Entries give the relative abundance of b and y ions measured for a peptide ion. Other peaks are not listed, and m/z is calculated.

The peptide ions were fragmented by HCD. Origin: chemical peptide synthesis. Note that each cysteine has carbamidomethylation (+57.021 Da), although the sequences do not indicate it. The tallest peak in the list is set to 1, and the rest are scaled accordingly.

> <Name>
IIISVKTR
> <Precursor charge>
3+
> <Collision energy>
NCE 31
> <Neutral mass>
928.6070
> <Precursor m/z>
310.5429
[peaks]
175.119  0.07 <y1>
227.175  0.07 <b2>
252.169  0.04 <y4^2>
276.167  0.08 <y2>
295.685  0.24 <y5^2>
352.227  0.15 <y6^2>
404.262  0.24 <y3>
408.769  0.02 <y7^2>
503.330  0.16 <y4>
590.362  1.00 <y5>
703.446  0.13 <y6>
//

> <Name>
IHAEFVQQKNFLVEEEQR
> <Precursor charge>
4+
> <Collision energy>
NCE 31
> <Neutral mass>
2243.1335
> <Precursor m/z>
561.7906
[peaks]
175.119  0.14 <y1>
251.150  0.27 <b2>
303.178  0.27 <y2>
322.187  0.08 <b3>
349.187  0.01 <b6^2>
395.190  0.03 <y6^2>
432.220  0.21 <y3>
448.235  0.02 <b11^3>
451.230  0.10 <b4>
541.293  0.05 <b9^2>
561.263  0.50 <y4>
598.298  0.53 <b5>
646.336  0.04 <y10^2>
671.849  0.46 <b11^2>
690.305  1.00 <y5>
697.367  0.21 <b6>
728.391  0.14 <b12^2>
777.925  0.02 <b13^2>
789.374  0.54 <y6>
825.425  0.12 <b7>
842.446  0.04 <b14^2>
902.458  0.02 <y7>
953.484  0.13 <b8>
971.489  0.02 <b16^2>
1081.579  0.02 <b9>
//

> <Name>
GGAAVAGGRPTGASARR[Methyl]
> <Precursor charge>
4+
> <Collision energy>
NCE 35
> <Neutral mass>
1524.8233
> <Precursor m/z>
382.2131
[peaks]
115.050  0.21 <b2>
186.087  0.54 <b3>
189.135  0.54 <y1>
252.156  0.02 <y4^2>
257.124  0.16 <b4>
277.159  0.04 <y8^3>
316.185  0.03 <y6^2>
348.200  0.03 <y10^3>
356.193  0.03 <b5>
366.709  0.04 <y7^2>
367.207  0.31 <y11^3>
390.887  1.00 <y12^3>
415.236  0.44 <y8^2>
423.909  0.46 <y13^3>
427.230  0.02 <b6>
447.588  0.10 <y14^3>
471.267  0.02 <y15^3>
503.305  0.02 <y4>
521.797  0.01 <y10^2>
550.308  0.29 <y11^2>
585.826  0.59 <y12^2>
631.363  0.02 <y6>
635.360  0.04 <y13^2>
732.411  0.02 <y7>
829.464  0.06 <y8>
//

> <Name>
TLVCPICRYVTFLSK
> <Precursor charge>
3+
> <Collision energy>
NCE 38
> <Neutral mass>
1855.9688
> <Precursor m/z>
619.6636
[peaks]
147.113  0.33 <y1>
215.139  1.00 <b2>
234.145  0.72 <y2>
314.207  0.08 <b3>
347.229  0.21 <y3>
494.297  0.11 <y4>
507.293  0.01 <y8^2>
587.308  0.04 <y9^2>
595.345  0.11 <y5>
643.850  0.05 <y10^2>
684.375  0.03 <b6>
692.376  0.47 <y11^2>
694.413  0.01 <y6>
772.392  0.21 <y12^2>
821.926  0.08 <y13^2>
857.477  0.02 <y7>
1013.578  0.03 <y8>
1173.609  0.06 <y9>
1286.693  0.02 <y10>
1383.745  0.28 <y11>
//

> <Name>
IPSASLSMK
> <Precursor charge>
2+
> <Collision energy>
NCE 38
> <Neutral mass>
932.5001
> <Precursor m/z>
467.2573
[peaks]
147.113  0.37 <y1>
211.144  0.08 <b2>
278.153  0.24 <y2>
298.176  0.01 <b3>
365.185  0.42 <y3>
410.715  0.30 <y8^2>
456.245  0.05 <b5>
478.269  0.14 <y4>
565.301  0.24 <y5>
636.339  0.37 <y6>
723.371  1.00 <y7>
820.423  0.22 <y8>
//

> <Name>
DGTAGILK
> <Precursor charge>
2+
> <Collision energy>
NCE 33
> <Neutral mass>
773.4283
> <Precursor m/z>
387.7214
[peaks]
147.113  1.00 <y1>
173.056  0.32 <b2>
260.197  0.86 <y2>
274.103  0.07 <b3>
301.697  0.02 <y6^2>
330.208  0.03 <y7^2>
373.281  0.09 <y3>
402.162  0.06 <b5>
430.302  0.69 <y4>
501.340  0.60 <y5>
602.387  0.29 <y6>
659.409  0.28 <y7>
//

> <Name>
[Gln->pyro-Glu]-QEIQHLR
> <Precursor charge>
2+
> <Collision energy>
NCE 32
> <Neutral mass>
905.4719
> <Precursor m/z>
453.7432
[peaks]
175.119  0.61 <y1>
241.082  0.22 <b2>
277.164  0.07 <y4^2>
288.203  0.46 <y2>
333.706  0.33 <y5^2>
354.166  0.11 <b3>
425.262  1.00 <y3>
553.320  0.56 <y4>
619.283  0.08 <b5>
666.405  0.26 <y5>
732.367  0.03 <b6>
//